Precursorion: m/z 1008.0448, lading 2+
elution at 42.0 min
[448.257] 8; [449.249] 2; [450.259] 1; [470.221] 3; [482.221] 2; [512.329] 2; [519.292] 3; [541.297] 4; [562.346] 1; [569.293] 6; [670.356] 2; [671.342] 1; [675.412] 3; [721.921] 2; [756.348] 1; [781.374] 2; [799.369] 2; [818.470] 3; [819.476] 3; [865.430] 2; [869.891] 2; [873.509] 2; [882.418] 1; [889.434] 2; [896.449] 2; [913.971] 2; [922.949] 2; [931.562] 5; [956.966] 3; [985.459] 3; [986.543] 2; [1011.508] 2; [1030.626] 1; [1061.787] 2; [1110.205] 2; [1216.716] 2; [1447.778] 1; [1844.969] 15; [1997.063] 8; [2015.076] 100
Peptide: [Carbamidomethyl]-LPSDVTEGEVISLGLPFGK (prob. 40%)
Observed mass: 2014.075 Da
Ions assigned: y4 (448.26), b4 (470.22), a5 (541.30), b5 (569.29), b7-H2O (781.37), b7 (799.37), y8 (818.47), y18-H2O^2+ (913.97), y9 (931.56), b9 (985.46), y10 (1030.63), y12 (1216.72), y18 (1844.97), precursor (2015.08)

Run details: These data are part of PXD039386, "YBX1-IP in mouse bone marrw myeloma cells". Sample origin: Mus musculus. Experimental condition: material: bone marrow myeloma cells; treatment: immunoprecipitation with anti-YBX1 antibody; extract: YBX1 immunoprecipitate, in-gel trypsin digest. Enzyme used for proteolysis: trypsin. Data were collected with CID fragmentation on Q Exactive HF.